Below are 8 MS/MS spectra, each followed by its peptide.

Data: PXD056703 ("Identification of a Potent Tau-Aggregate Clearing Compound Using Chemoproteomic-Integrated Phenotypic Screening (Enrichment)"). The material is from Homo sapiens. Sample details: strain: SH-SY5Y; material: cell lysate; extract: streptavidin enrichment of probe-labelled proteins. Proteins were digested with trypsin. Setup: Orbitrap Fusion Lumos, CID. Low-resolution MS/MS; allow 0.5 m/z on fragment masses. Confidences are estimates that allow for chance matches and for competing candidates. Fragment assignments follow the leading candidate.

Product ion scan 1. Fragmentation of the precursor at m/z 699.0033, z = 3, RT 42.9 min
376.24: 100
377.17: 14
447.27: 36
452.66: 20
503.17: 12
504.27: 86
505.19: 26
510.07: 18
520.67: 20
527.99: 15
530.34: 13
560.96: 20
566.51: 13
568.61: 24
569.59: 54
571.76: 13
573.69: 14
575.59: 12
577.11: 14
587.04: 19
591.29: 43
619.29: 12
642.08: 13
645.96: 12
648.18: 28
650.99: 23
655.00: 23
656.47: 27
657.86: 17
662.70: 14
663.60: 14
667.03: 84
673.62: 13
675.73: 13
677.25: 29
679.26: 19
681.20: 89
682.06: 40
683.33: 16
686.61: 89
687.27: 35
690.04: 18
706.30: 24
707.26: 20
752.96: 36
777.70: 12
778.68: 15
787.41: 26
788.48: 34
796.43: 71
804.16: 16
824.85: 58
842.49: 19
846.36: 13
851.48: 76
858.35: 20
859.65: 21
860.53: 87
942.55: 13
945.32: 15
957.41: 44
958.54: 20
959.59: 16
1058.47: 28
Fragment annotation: y1 (376.24); y2 (447.27); y3 (504.27); y4 (591.29); y5 (706.30); y10^2 (619.29); b8 (858.35); b9 (945.32); b10 (1058.47); b14^2 (752.96); b15^2 (796.43); b16^2 (824.85); b17^2 (860.53); b15-H2O^2 (787.41); b17-H2O^2 (851.48); y1 M+1 (377.17); y3 M+1 (505.19)
Top candidate: RSPTDSDVSLDSEDSGAK(tmt) (99%)
PTMs: a TMT 6/10/11-plex tag on K18 | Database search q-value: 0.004

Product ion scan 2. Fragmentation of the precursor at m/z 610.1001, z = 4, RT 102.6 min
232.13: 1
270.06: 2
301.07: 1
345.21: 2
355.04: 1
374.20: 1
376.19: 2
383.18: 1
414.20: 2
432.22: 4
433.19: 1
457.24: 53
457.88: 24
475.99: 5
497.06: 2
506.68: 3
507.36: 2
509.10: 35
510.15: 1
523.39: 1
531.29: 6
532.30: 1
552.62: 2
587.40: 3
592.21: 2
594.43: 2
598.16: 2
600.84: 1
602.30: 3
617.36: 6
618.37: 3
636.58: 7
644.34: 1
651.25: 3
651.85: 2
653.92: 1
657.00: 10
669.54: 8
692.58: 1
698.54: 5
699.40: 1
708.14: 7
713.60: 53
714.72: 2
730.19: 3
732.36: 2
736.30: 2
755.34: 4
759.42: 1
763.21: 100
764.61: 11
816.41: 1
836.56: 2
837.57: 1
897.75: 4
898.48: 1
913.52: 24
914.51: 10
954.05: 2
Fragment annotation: y3 (345.21); y4 (432.22); y5 (531.29); y9 (913.52); y9^2 (457.24); y10^2 (506.68); y15^2 (764.61); b9^2 (657.00); b10^2 (713.60); b11^2 (763.21); b11^3 (509.10); b14^2 (897.75); b16^3 (669.54); y4 M+1 (433.19); y5 M+1 (532.30); y9 M+1 (914.51)
Top candidate: K(tmt)WRPIASDEIVPGDIVSIGR (95%)
PTMs: a TMT 6/10/11-plex tag on K1 | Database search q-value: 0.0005

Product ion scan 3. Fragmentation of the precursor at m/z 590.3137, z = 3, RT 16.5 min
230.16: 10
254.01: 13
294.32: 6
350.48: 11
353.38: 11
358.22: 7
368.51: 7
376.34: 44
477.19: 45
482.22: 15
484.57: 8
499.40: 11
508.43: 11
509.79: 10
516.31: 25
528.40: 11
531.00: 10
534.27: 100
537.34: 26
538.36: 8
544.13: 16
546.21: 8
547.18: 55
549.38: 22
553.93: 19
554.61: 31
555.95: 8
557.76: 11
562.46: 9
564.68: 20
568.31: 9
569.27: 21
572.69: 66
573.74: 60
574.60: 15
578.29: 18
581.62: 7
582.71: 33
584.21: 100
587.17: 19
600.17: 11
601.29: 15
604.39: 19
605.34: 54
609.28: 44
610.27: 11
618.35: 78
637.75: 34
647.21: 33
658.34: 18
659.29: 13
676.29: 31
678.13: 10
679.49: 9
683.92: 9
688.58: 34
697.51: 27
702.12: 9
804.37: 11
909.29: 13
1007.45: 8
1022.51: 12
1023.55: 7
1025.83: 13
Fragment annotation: y1 (376.34); y2 (477.19); y3 (534.27); y4 (605.34); y5 (676.29); y6 (804.37); b3 (516.31); b8^2 (547.18); b9^2 (582.71); b10^2 (618.35); b11^2 (647.21); b12^2 (697.51); y1-H2O (358.22); y5-H2O (658.34); b10-H2O^2 (609.28); prec-H2O^3 (584.21)
Top candidate: SK(tmt)ADSC(cam)SQAAGTK(tmt) (99%)
PTMs: a TMT 6/10/11-plex tag on K2, carbamidomethylation on C6 and a TMT 6/10/11-plex tag on K13 | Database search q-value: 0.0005

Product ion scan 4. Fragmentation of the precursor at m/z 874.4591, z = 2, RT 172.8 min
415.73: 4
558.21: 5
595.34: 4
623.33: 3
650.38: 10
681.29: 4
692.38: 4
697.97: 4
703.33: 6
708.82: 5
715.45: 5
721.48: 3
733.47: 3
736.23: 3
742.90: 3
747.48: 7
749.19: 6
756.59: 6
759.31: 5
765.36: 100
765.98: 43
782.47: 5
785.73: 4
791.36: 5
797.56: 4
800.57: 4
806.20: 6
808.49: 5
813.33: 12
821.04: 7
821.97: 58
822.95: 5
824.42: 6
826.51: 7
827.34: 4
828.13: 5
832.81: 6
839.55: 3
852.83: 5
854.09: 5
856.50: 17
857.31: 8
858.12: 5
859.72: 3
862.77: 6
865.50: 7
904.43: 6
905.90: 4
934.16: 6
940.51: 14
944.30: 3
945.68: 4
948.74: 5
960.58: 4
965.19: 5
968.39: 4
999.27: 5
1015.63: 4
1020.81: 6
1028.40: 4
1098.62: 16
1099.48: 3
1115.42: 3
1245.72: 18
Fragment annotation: y6 (650.38); y7 (721.48); y8 (808.49); b4 (692.38); b6 (940.51); b8 (1098.62); b9 (1245.72); y7-H2O (703.33); a5 (765.36); b8 M+1 (1099.48)
Top candidate: (tmt)-ALYDTFSAFGNILS (90%)
PTMs: a TMT 6/10/11-plex tag on the N-terminus | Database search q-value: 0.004

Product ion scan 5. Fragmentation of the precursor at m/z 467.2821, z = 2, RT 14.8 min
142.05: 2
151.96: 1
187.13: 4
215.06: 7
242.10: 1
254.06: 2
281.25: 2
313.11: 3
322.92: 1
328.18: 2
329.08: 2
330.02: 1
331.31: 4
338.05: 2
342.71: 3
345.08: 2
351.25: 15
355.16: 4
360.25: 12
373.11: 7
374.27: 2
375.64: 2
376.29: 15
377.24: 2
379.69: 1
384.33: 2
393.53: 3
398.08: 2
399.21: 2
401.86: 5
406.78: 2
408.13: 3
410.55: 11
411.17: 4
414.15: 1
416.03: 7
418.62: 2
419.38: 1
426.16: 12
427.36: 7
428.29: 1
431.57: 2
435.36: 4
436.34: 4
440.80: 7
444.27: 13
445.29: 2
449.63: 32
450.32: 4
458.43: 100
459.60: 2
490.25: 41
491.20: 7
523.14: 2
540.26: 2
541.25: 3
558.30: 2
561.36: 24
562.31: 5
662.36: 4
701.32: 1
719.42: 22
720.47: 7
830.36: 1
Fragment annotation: y1 (376.29); y2 (490.25); y3 (561.36); y4 (662.36); y5 (719.42); y5^2 (360.25); y6^2 (410.55); b2 (215.06); b4 (373.11); b5 (444.27); b6 (558.30); y5-H2O^2 (351.25); b3-H2O (254.06); b4-H2O (355.16); b5-H2O (426.16); b6-NH3 (541.25); a2 (187.13); prec-H2O^2 (458.43); b4 M+1 (374.27); y1 M+1 (377.24); b5 M+1 (445.29); y2 M+1 (491.20); y3 M+1 (562.31); y5 M+1 (720.47)
Top candidate: LTGTANK(tmt) (99%)
PTMs: a TMT 6/10/11-plex tag on K7 | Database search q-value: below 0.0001

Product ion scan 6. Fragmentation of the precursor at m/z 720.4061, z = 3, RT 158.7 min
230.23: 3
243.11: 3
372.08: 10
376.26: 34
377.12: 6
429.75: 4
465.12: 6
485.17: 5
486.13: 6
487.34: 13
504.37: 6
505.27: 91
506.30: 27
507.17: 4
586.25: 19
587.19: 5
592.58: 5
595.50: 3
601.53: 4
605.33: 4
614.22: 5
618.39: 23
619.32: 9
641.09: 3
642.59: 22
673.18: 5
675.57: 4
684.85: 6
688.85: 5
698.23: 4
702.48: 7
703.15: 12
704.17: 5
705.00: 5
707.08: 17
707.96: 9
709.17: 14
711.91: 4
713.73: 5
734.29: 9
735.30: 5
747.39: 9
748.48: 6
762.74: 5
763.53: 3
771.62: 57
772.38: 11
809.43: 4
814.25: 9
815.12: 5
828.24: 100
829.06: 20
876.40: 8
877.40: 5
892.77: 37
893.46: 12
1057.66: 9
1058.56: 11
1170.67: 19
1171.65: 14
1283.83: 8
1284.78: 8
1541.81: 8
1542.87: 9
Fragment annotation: y1 (376.26); y2 (505.27); y3 (618.39); y4 (747.39); y5 (876.40); b5 (504.37); b6 (605.33); b7 (734.29); b10 (1057.66); b11 (1170.67); b11^2 (586.25); b12 (1283.83); b12^2 (642.59); b13^2 (707.08); b14 (1541.81); b14^2 (771.62); b16^2 (892.77); y2-H2O (487.34); b5-H2O (486.13); b15^2 or y12^2 (828.24); y1 M+1 (377.12); y2 M+1 (506.30); y3 M+1 (619.32); b7 M+1 (735.30); y4 M+1 (748.48); y5 M+1 (877.40); b11 M+1 (1171.65); b14 M+1 (1542.87)
Top candidate: VYGPSTEPLLLLEEIEK(tmt) (99%)
PTMs: a TMT 6/10/11-plex tag on K17 | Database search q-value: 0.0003

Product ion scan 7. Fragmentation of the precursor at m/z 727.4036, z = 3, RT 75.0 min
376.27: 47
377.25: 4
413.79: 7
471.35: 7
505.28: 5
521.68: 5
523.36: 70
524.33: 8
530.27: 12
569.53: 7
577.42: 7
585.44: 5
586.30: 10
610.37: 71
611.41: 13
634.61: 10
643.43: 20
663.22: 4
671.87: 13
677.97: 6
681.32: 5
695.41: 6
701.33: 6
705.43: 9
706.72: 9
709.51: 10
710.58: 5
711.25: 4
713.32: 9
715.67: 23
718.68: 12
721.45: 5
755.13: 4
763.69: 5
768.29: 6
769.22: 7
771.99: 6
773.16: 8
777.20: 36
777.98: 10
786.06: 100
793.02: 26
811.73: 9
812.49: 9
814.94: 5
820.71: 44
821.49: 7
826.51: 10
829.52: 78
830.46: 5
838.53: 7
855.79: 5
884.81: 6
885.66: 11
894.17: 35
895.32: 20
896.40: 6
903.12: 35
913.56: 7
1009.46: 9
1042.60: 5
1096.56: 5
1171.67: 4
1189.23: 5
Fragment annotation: y1 (376.27); y2 (523.36); y3 (610.37); y5 (838.53); y7 (1009.46); y10^2 (677.97); b2 (471.35); b3 (585.44); b4 (713.32); b5 (826.51); b5^2 (413.79); b6 (913.56); b7 (1042.60); b8 (1171.67); b8^2 (586.30); b9^2 (643.43); b10^2 (671.87); b12^2 (786.06); b13^2 (829.52); b14^2 (903.12); y4-H2O (705.43); b4-H2O (695.41); b14-H2O^2 (894.17); y9^2 or b9-H2O^2 (634.61); y1 M+1 (377.25); y2 M+1 (524.33); y3 M+1 (611.41)
Top candidate: K(tmt)INQLSEENGDLSFK(tmt) (90%) or (tmt)-KINQLSEENGDLSFK(tmt) (10%)
PTMs: a TMT 6/10/11-plex tag on K1 and a TMT 6/10/11-plex tag on K15 | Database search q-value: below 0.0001

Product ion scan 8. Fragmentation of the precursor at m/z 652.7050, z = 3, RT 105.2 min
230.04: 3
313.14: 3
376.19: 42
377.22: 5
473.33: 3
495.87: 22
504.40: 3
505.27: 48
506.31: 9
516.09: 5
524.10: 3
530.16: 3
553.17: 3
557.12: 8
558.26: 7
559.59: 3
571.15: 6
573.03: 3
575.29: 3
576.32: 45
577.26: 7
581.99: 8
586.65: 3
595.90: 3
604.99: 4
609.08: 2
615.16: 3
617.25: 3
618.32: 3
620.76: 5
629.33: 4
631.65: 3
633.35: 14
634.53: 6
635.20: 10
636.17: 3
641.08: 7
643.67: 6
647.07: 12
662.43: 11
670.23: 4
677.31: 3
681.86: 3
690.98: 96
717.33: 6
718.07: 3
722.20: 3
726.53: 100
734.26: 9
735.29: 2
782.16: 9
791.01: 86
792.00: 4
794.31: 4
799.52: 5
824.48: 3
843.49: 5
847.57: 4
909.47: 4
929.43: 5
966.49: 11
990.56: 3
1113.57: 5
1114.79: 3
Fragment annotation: y1 (376.19); y3 (576.32); y6 (909.47); y7 (966.49); y8 (1113.57); y8^2 (557.12); y10^2 (662.43); b3 (633.35); b5 (843.49); b6 (990.56); b6^2 (495.87); b8^2 (581.99); b10^2 (690.98); b12^2 (791.01); y4-H2O (629.33); b12-H2O^2 (782.16); y2 or b2 (505.27); y11^2 or b11^2 (726.53); y1 M+1 (377.22); y3 M+1 (577.26); b3 M+1 (634.53)
Top candidate: K(tmt)FQPLFGDFAAEK(tmt) (95%)
PTMs: a TMT 6/10/11-plex tag on K1 and a TMT 6/10/11-plex tag on K13 | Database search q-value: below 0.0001